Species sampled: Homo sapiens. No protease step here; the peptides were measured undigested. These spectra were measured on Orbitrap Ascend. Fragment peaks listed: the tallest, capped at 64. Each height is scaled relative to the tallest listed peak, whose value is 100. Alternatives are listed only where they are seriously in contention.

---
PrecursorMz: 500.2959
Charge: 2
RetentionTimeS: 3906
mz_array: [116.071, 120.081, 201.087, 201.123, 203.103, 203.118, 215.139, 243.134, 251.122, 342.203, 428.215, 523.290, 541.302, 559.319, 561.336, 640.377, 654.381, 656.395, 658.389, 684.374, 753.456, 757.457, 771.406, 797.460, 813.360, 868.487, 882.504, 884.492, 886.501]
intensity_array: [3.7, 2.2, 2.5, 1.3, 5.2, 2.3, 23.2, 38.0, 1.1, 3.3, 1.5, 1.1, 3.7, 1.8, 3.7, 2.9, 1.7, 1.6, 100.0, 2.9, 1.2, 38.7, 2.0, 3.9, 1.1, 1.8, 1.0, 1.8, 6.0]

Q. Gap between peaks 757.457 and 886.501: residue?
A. The two peaks differ by 129.044; this matches glutamate (E), residue mass 129.043.

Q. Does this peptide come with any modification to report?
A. No, nothing to report.

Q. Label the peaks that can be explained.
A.
201.12  y2-18
215.14  a2
243.13  b2
342.20  b3
561.34  y5
640.38  y6-18
658.39  y6
757.46  y7
868.49  y8-18
882.50  b8
886.50  y8

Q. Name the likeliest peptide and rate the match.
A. LEVPSRVTV [very strong, 99%]

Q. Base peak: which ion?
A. That's y6 at m/z 658.389, in other words the last 6 residues (PSRVTV), charge 1+.

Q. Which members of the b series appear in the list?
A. b2, b3 and b8.

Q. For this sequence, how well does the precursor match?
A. Computed m/z 500.2953, giving +1.2 ppm error.

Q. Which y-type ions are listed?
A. y5, y6, y7 and y8.